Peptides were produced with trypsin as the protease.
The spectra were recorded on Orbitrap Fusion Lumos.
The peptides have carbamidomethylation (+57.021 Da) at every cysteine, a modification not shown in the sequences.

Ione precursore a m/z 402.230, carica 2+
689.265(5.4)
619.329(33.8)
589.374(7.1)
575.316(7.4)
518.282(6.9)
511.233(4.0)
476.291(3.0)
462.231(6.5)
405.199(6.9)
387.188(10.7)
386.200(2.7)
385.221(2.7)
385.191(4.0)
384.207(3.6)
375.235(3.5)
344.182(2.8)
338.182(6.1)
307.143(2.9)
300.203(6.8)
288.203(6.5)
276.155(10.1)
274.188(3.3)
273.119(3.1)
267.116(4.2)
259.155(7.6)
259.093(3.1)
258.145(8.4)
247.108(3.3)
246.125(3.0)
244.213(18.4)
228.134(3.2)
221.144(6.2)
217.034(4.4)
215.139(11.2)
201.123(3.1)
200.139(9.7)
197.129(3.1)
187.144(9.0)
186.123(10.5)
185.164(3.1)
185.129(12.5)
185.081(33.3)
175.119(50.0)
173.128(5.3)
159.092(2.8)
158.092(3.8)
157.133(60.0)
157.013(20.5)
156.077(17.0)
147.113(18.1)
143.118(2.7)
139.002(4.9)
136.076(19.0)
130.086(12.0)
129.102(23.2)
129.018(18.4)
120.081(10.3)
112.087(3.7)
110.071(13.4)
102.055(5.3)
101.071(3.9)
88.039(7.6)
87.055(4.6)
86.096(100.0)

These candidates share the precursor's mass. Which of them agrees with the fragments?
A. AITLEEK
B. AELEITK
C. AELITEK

A
The counts of b and y ions that match are 6 for A, 1 for B and 2 for C.

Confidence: very high
Fragment assignments:
- y1, 147.113
- y2, 276.155
- y3, 405.199
- y4, 518.282
- y5, 619.329
- b2, 185.129
- y1-H2O, 129.102
- y1-NH3, 130.086
- y2-H2O, 258.145
- y3-H2O, 387.188
- a2, 157.133
- int. TLE, 344.182
- Imm-L/I, 86.096
- Imm-E, 102.055